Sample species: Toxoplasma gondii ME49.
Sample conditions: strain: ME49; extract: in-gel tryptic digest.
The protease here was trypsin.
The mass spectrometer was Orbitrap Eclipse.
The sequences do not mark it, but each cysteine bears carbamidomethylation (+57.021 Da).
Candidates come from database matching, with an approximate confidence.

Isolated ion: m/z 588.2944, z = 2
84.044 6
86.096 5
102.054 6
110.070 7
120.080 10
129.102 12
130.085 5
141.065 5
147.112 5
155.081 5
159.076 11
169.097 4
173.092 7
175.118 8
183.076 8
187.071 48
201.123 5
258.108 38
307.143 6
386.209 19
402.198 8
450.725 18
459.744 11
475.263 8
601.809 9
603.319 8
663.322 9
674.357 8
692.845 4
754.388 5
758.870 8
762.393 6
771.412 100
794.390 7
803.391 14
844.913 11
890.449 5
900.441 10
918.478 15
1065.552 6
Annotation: 175.118 -> y1 | 475.263 -> y5 | 603.319 -> y6 | 674.357 -> y7 | 771.412 -> y8 | 386.209 -> y8++ | 918.478 -> y9 | 459.744 -> y9++ | 187.071 -> b2 | 258.108 -> b3 | 754.388 -> y8-NH3 | 159.076 -> a2 | 169.097 -> internal PA | 84.044 -> imm. Q-NH3 | 120.080 -> imm. F
Candidates, best first:
* DAAFPAQGGVSR | very high
Modifications: none
Formula: C50H78N16O17
Monoisotopic mass: 1174.5731 Da
Share of listed intensity explained: 61%
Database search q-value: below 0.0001
Protein match: Myb family DNA-binding domain-containing protein (TGME49_213890, S8F930)
Organism: Toxoplasma gondii
Neutral mass: 1174.574 Da